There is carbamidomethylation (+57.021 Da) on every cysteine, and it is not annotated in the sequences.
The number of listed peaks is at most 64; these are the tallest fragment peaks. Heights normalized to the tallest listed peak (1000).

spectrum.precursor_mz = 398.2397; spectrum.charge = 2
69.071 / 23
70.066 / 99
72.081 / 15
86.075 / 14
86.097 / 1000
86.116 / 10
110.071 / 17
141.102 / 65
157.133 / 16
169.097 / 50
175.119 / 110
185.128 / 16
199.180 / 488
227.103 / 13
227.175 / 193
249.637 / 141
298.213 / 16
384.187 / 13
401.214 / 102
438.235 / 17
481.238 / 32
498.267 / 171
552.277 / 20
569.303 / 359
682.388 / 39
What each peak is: 569.303 [y5], 682.388 [y6], 227.175 [b2], 552.277 [y5-NH3], 199.180 [a2], 86.097 [Imm-L/I], 110.071 [Imm-H]
Possible peptides:
1) LLDHGIK: very low, 35%
2) LLDHGLK: very low, 35%

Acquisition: The peptides come from proteins digested with trypsin. The experiment used Q Exactive as its mass spectrometer.